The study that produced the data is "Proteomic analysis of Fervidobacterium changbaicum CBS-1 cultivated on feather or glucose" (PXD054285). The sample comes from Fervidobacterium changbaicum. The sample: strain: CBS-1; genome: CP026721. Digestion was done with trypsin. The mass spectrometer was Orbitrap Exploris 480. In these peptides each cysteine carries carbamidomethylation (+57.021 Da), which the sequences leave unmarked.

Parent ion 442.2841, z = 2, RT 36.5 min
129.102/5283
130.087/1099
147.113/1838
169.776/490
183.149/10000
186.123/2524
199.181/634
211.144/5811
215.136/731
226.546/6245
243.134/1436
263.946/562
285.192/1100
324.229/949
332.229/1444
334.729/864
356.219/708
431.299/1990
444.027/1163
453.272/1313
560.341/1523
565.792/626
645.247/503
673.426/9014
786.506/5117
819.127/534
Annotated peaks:
m/z 183.149: a2
m/z 673.426: y6
m/z 211.144: b2
m/z 129.102: y1-18
m/z 786.506: y7
m/z 186.123: internal GK
m/z 431.299: y4
m/z 147.113: y1
m/z 560.341: y5
m/z 332.229: y3
m/z 243.134: internal LE
m/z 453.272: b4
m/z 285.192: internal VGK
m/z 130.087: y1-17
m/z 324.229: b3
m/z 356.219: internal LLE
Likeliest peptide: PLLEVGKK (confident)
Precursor mass error: -0.2 ppm
Intensity explained: 81%
Bond coverage: 6 of 7
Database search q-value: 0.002
Protein match: Ig-like domain (Group 3) (CBS1_04245, A0ABX5QRR5)
Measured neutral mass: 882.554 Da
Residues the ladder does not order: G6-K7